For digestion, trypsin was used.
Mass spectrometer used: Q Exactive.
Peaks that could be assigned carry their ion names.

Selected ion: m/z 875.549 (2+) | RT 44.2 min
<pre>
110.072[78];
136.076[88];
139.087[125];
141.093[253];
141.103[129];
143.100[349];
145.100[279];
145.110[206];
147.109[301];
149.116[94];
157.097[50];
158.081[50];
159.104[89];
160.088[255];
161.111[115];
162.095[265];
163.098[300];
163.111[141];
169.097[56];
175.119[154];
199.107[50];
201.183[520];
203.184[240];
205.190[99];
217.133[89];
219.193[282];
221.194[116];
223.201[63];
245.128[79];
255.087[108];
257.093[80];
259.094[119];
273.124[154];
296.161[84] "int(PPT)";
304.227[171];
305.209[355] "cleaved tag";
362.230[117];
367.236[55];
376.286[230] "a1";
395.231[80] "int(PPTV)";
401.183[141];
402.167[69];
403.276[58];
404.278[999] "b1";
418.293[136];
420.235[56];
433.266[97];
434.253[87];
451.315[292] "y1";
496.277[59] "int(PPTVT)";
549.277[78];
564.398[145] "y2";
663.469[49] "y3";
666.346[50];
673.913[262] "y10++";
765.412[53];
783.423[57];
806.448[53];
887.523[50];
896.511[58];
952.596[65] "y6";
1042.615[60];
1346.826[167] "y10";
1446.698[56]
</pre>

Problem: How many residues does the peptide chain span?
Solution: It contains 11 residues.

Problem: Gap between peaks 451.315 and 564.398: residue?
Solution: The interval measures 113.083 and matches leucine or isoleucine (L/I), residue mass 113.084.

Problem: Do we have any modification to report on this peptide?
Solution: Yes. What should be reported: an iTRAQ 8-plex tag on the N-terminus and an iTRAQ 8-plex tag on K11.

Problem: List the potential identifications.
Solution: [iTRAQ8plex]-VPPTVTSTVLK[iTRAQ8plex], confident, 99%

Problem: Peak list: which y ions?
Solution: y1, y2, y3, y6 and y10.

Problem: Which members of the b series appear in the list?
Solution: b1.